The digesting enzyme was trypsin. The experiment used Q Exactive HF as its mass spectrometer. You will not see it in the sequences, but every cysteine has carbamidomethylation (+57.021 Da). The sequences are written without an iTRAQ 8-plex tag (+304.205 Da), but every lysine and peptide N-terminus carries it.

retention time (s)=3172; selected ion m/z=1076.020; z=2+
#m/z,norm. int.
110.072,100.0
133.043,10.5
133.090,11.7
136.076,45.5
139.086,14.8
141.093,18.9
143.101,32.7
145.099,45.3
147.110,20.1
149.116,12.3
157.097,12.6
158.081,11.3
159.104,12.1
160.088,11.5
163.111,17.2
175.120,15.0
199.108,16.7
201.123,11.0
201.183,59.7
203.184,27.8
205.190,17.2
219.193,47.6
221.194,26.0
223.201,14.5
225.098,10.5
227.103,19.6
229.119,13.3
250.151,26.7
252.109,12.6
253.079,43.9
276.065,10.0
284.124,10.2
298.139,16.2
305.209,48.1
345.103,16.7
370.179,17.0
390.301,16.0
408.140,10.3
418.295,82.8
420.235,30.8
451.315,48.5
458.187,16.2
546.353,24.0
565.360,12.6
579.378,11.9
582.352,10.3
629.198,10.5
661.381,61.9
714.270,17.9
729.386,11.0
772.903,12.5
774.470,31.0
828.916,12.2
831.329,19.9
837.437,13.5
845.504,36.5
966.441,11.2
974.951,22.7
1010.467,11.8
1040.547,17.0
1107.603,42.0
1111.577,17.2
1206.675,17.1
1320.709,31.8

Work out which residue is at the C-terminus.
Leucine or isoleucine [L/I].

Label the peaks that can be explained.
110.072 = imm(H), 418.295 = b1+, 661.381 = b3+, 1107.603 = b7+, 845.504 = b5+, 1320.709 = b9+, 774.470 = b4+, 546.353 = b2+, 974.951 = b14++, 831.329 = y7+, 1206.675 = b8+, 390.301 = a1+, 772.903 = b11++, 828.916 = b12-NH3++, 1010.467 = b15++, 966.441 = b14-NH3++, 729.386 = b10++, 133.043 = imm(C(cam))

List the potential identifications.
IQDLAFDVNHSECDAL
Match probability: 99%

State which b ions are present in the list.
b1, b2, b3, b4, b5, b7, b8, b9, b10, b11, b14 and b15.